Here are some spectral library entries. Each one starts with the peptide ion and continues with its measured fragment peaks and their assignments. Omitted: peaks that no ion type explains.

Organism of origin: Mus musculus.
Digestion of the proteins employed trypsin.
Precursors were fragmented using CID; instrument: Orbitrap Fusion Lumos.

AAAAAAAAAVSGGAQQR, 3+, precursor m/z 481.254
• 175.118 → 72 "y(1)+"
• 214.118 → 91 "b(3)+"
• 251.640 → 36 "y(4)++"
• 257.160 → 32 "a(4)+"
• 280.151 → 85 "y(5)++"
• 285.155 → 144 "b(4)+"
• 303.177 → 226 "y(2)+"
• 308.661 → 114 "y(6)++"
• 352.177 → 384 "y(7)++"
• 356.192 → 175 "b(5)+"
• 401.711 → 158 "y(8)++"
• 427.229 → 163 "b(6)+"
• 431.235 → 214 "y(3)+"
• 433.898 → 42 "y(15)+++"
• 437.228 → 101 "y(9)++"
• 475.247 → 61 "prec-H2O+++"
• 498.267 → 144 "b(7)+"
• 502.272 → 139 "y(4)+"
• 508.267 → 52 "y(11)++"
• 535.276 → 30 "y(12)-NH3++"
• 542.270 → 32 "y(5)-NH3+"
• 543.785 → 251 "y(12)++"
• 559.293 → 599 "y(5)+"
• 569.303 → 188 "b(8)+"
• 570.299 → 135 "y(13)-H2O++"
• 570.793 → 73 "y(13)-NH3++"
• 579.304 → 297 "y(13)++"
• 599.286 → 52 "y(6)-NH3+"
• 605.816 → 36 "y(14)-H2O++"
• 614.822 → 271 "y(14)++"
• 616.315 → 1000 "y(6)+"
• 640.340 → 403 "b(9)+"
• 641.832 → 89 "y(15)-NH3++"
• 650.341 → 734 "y(15)++"
• 703.346 → 696 "y(7)+"
• 739.407 → 311 "b(10)+"
• 802.420 → 57 "y(8)+"
• 826.437 → 107 "b(11)+"
• 940.482 → 64 "b(13)+"
• 1011.520 → 26 "b(14)+"
Certainty: 99%

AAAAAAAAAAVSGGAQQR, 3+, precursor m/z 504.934
• 175.118 → 62 "y(1)+"
• 186.087 → 39 "int GGA"
• 214.118 → 68 "b(3)+"
• 251.641 → 37 "y(4)++"
• 273.120 → 37 "int SGGA"
• 285.155 → 137 "b(4)+"
• 303.177 → 297 "y(2)+"
• 308.661 → 133 "y(6)++"
• 352.177 → 306 "y(7)++"
• 356.192 → 358 "b(5)+"
• 401.711 → 110 "y(8)++"
• 427.229 → 158 "b(6)+"
• 431.235 → 295 "y(3)+"
• 437.230 → 62 "y(9)++"
• 472.749 → 105 "y(10)++"
• 498.262 → 271 "b(7)+"
• 498.928 → 85 "prec-H2O+++"
• 502.272 → 67 "y(4)+"
• 543.785 → 154 "y(12)++"
• 559.294 → 608 "y(5)+"
• 569.304 → 194 "b(8)+"
• 579.304 → 246 "y(13)++"
• 599.289 → 155 "y(6)-NH3+"
• 605.815 → 159 "y(14)-H2O++"
• 614.823 → 265 "y(14)++"
• 616.316 → 1000 "y(6)+"
• 640.340 → 131 "b(9)+"
• 650.343 → 312 "y(15)++"
• 676.855 → 83 "y(16)-H2O++"
• 685.859 → 945 "y(16)++"
• 703.348 → 654 "y(7)+"
• 711.378 → 302 "b(10)+"
• 785.384 → 37 "y(8)-NH3+"
• 802.414 → 116 "y(8)+"
• 810.445 → 328 "b(11)+"
• 897.476 → 102 "b(12)+"
• 1011.519 → 43 "b(14)+"
Certainty: 99%